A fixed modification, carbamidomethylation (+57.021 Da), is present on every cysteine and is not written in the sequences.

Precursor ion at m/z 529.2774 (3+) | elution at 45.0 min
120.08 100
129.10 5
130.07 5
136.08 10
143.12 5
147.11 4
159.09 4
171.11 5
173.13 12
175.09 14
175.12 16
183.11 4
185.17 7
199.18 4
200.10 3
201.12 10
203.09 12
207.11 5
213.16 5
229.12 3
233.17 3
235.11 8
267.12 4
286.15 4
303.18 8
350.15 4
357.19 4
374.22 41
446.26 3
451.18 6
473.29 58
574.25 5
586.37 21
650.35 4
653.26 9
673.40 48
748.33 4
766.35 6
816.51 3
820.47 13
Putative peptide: MAFSTDLFSLVAQR [99%]
Modified residues: none
Elemental formula: C71H112N18O21S
Theoretical neutral mass: 1584.7970 Da
Intensity explained: 89%
Protein: Serpin family F member 2 (SERPINF2, A0A9L0TER8)
Position in protein: 151-164
Protein's organism: Equus caballus
Precursor neutral mass: 1584.810 Da
Marked peaks:
mz,ion
120.08,Imm-F
143.12,int. VA-CO
171.11,int. VA
173.13,int. SL-CO
175.09,a2
175.12,y1
183.11,int. SL-H2O
185.17,int. LV-CO
200.10,int. AQ
201.12,int. SL
203.09,b2
207.11,int. FS-CO
213.16,int. LV
229.12,int. DL
235.11,int. FS
286.15,y2-NH3
303.18,y2
350.15,b3
357.19,y3-NH3
374.22,y3
451.18,int. FSTD
473.29,y4
586.37,y5
653.26,b6
673.40,y6
748.33,b7-H2O
766.35,b7
820.47,y7

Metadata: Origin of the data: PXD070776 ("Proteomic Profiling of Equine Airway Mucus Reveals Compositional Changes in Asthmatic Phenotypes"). Material from Equus caballus was analysed. Sample details: material: airway mucus from bronchoalveolar lavage fluid; extract: Alcian Blue precipitated mucus pellet, FASP tryptic digest. For digestion, trypsin was used. MS2 spectra: HCD, acquired on Q Exactive HF.